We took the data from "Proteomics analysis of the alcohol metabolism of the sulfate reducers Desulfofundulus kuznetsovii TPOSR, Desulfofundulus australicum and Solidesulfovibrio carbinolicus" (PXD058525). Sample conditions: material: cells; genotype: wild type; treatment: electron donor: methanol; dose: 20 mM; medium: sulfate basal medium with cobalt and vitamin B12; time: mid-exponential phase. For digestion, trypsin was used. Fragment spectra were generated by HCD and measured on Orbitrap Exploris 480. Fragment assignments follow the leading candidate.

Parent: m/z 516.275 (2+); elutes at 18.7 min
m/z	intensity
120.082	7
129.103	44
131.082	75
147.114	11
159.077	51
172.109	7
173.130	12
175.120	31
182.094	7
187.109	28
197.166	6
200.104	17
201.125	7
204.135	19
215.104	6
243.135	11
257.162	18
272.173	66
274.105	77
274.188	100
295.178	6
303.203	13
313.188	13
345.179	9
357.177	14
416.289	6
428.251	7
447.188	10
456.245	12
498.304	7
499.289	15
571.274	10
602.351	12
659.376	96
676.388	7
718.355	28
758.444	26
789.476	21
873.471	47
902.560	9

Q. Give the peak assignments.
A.
y1-H2O 129.103
a2 131.082
y1 147.114
b2 159.077
y2-NH3 187.109
y2 204.135
internal-DV 215.104
b3 274.105
y3 303.203
internal-GADL 357.177
y4 416.289
y6 602.351
y7 659.376
y8 758.444
y9 873.471

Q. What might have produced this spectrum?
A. SADVGADLVGK
Posterior probability: 0.99
Competing matches: none found

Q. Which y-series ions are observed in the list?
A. y1, y2, y3, y4, y6, y7, y8 and y9.